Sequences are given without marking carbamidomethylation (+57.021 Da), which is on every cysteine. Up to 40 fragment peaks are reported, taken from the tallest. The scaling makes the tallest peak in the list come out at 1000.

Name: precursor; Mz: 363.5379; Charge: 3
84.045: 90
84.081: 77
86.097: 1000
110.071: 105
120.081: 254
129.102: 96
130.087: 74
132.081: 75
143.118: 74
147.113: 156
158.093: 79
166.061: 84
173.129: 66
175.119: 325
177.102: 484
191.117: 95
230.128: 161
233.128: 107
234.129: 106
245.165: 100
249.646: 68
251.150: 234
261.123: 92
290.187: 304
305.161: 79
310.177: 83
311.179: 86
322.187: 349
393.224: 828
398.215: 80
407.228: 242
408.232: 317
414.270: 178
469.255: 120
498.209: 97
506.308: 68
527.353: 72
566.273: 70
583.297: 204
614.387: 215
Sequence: IHFQGLAFR (99%)
Elemental formula: C52H77N15O11
Precursor error: -0.8 ppm
Bonds covered: 6 of 8
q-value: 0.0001
Protein match: 4-alpha-glucanotransferase (PSYICH_LOCUS3778, A0A9P0G975)
Species: Psylliodes chrysocephalus
Order not shown by the fragments: I1-H2, Q4-G5
What each peak is: immonium Q-NH3 (84.045) | immonium L/I (86.097) | immonium H (110.071) | immonium F (120.081) | y1-NH3 (158.093) | y1 (175.119) | b2 (251.150) | y2-NH3 (305.161) | y2 (322.187) | y3 (393.224) | b3 (398.215) | y4 (506.308) | b5-NH3 (566.273) | b5 (583.297)

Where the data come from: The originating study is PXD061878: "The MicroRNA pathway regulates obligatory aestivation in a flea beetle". Species: Psylliodes chrysocephalus. The sample: material: whole body, adult females (pool of 4). Protein cleavage by trypsin. Run on Q Exactive, fragmented with HCD.